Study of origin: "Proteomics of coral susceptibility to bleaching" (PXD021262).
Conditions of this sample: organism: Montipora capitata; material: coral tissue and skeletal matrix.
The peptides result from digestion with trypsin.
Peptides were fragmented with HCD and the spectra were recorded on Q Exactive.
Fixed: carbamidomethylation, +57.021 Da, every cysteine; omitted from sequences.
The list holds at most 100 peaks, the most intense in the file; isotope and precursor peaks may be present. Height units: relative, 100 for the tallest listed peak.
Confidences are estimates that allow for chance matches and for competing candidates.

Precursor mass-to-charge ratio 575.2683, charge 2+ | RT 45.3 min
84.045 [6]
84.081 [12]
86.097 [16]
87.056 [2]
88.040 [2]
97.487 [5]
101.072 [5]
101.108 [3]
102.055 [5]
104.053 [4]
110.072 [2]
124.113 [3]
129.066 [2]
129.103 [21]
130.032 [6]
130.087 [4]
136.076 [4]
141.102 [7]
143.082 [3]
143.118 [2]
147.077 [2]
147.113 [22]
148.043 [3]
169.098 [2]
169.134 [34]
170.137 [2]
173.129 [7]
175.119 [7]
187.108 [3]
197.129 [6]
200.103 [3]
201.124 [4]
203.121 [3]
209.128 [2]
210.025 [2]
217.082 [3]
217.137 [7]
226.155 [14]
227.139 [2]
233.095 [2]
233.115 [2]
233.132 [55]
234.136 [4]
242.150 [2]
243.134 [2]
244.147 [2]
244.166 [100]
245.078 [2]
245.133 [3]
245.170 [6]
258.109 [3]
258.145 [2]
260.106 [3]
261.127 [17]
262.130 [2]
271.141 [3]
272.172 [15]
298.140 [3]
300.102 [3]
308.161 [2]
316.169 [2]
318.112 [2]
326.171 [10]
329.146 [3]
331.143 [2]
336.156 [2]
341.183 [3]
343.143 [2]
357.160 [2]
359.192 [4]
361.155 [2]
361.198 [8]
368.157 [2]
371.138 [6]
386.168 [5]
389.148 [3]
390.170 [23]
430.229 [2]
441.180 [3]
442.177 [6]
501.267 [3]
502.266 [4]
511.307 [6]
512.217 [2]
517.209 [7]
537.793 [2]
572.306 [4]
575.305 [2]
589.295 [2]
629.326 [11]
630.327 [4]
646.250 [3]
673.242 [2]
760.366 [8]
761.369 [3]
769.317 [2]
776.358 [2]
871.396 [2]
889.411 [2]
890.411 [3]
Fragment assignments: y1 +K (147.113) | y2 +P (244.166) | y3 +D (359.192) | y4 +A (430.229) | y5 +A (501.267) | y6 +A (572.306) | y7 +G (629.326) | y8 +M (760.366) | y9 +E (889.411) | b2 +M[Oxidation]I (261.127) | b3 +E (390.170) | y1-H2O (129.103) | y1-NH3 (130.087) | y2-H2O (226.155) | y2-NH3 (227.139) | y3-H2O (341.183) | y9-H2O (871.396) | b2-CH4SO (197.129) | b3-CH4SO (326.171) | a2 (233.132) | internal GA-CO (101.072) | internal GA (129.066) | internal AA (143.082) | internal GAA (200.103) | internal IE (243.134) | internal AAD (258.109) | internal MGA (260.106) | internal GAAA (271.141) | internal EMG-H2O (300.102) | internal EMG (318.112) | internal AAAD (329.146) | internal MGAA (331.143) | internal EMGA (389.148) | Imm-E-H2O (84.045) | Imm-K-NH3 (84.081) | Imm-L/I (86.097) | Imm-D (88.040) | Imm-K (101.108) | Imm-E (102.055) | Imm-M (104.053) | a2 isotope (234.136) | y2 isotope (245.170) | b2 isotope (262.130) | y7 isotope (630.327) | y8 isotope (761.369)
Match: M[Oxidation]IEMGAAADPK (confidence 0.99)
Formula: C47H80N12O17S2
Calculated monoisotopic mass: 1148.5206 Da
Mass error: +1.3 ppm
Intensity explained: 65%
Bond coverage: 9 of 10
Observed mass: 1148.522 Da
Order taken from the database: M1-I2